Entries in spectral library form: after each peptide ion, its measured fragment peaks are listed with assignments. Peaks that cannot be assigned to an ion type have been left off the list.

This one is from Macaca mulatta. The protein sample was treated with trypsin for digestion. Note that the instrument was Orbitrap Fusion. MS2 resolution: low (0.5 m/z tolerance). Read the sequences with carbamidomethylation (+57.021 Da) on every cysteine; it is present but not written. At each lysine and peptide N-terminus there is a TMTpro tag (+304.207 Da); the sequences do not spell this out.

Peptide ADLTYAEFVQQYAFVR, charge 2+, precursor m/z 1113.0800
[
- 491.27 <412> (b2)
- 604.35 <214> (b3)
- 911.42 <275> (y7)
- 939.51 <190> (b6)
- 1010.56 <237> (y8)
- 1050.66 <253> (b7-H2O)
- 1068.55 <409> (b7)
- 1157.64 <447> (y9)
- 1215.61 <315> (b8)
- 1286.63 <373> (y10)
- 1314.69 <519> (b9)
- 1357.66 <538> (y11)
- 1442.78 <237> (b10)
- 1520.81 <632> (y12)
- 1570.82 <181> (b11)
- 1621.84 <618> (y13)
- 1734.86 <999> (y14)
- 1735.90 <539> (y14 13C)
- 1849.91 <429> (y15)
]
Confidence: firm

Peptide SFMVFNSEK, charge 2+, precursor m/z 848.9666
[
- 451.27 <619> (y1)
- 522.27 <228> (b2-NH3)
- 539.26 <232> (b2)
- 667.45 <243> (y3)
- 670.32 <582> (b3)
- 671.34 <283> (b3 13C)
- 769.40 <999> (b4)
- 781.37 <606> (y4)
- 839.97 <401> (prec-H2O++)
- 916.50 <487> (b5)
- 928.48 <975> (y5)
- 929.59 <520> (y5 13C)
- 1027.52 <308> (y6)
- 1158.56 <401> (y7)
- 1246.58 <492> (b8)
- 1305.62 <344> (y8)
]
Confidence: firm

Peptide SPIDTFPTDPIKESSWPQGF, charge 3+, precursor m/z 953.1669
[
- 448.16 <286> (y4)
- 449.12 <49> (y4 13C)
- 634.29 <99> (y5)
- 635.23 <28> (y5 13C)
- 717.40 <23> (b4)
- 721.28 <25> (y6)
- 808.28 <22> (y7)
- 937.33 <57> (y8)
- 965.48 <94> (b6)
- 966.41 <28> (b6 13C)
- 1025.55 <85> (b13++)
- 1069.02 <72> (b14++)
- 1112.51 <133> (b15++)
- 1196.52 <159> (b16-H2O++)
- 1205.60 <999> (b16++)
- 1260.57 <28> (b9-H2O)
- 1278.63 <40> (b9)
]
Confidence: firm